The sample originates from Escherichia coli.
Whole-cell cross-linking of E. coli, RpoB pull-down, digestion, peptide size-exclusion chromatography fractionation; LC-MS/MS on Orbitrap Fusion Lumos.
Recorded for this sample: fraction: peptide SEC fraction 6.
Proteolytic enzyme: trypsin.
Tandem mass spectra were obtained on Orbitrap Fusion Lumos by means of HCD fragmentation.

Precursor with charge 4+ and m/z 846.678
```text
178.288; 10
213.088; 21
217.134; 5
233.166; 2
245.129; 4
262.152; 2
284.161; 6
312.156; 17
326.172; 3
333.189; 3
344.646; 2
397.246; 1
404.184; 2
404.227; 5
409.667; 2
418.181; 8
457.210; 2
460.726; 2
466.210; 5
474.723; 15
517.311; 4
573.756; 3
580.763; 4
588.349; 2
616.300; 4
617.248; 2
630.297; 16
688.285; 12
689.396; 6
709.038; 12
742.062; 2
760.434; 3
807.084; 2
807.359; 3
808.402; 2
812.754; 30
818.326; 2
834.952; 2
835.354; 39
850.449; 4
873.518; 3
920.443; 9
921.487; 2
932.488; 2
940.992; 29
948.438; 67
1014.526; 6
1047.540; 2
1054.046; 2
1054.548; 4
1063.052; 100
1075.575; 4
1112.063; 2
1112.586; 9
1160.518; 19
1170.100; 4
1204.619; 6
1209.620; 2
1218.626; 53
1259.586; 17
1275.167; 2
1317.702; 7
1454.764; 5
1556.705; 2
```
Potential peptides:
1. DRC[Carbamidomethyl]NAAFLPDVPFPDTLHLESDLATALAASR, probability 99%
Formula: C148H231N41O48S
Matched intensity: 93%
Order not fixed by the main ion series: D1-A5, P14-D15, T16-L17, S21-D22, S30-R31
Peaks accounted for:
m/z 213.088: int. PD
m/z 217.134: int. PF-CO
m/z 245.129: int. PF
m/z 262.152: y2
m/z 312.156: int. PDV
m/z 326.172: int. LPD
m/z 333.189: y3
m/z 344.646: b6++
m/z 404.227: y4
m/z 409.667: b7-NH3++
m/z 418.181: b7++
m/z 457.210: int. PFPD
m/z 466.210: b8-NH3++
m/z 474.723: b8++
m/z 517.311: y5
m/z 580.763: b10++
m/z 588.349: y6
m/z 617.248: b5
m/z 630.297: b11++
m/z 688.285: b6
m/z 689.396: y7
m/z 709.038: y20+++
m/z 742.062: y21+++
m/z 760.434: y8
m/z 807.359: a7
m/z 812.754: y23+++
m/z 818.326: b7-NH3
m/z 834.952: y16++
m/z 835.354: b7
m/z 850.449: y24+++
m/z 873.518: y9
m/z 920.443: a8
m/z 940.992: y18++
m/z 948.438: b8
m/z 1014.526: y19++
m/z 1054.046: y20-H2O++
m/z 1054.548: y20-NH3++
m/z 1063.052: y20++
m/z 1075.575: y11
m/z 1112.586: y21++
m/z 1160.518: b10
m/z 1170.100: y22++
m/z 1204.619: y12
m/z 1209.620: y23-H2O++
m/z 1218.626: y23++
m/z 1259.586: b11
m/z 1275.167: y24++
m/z 1317.702: y13
m/z 1454.764: y14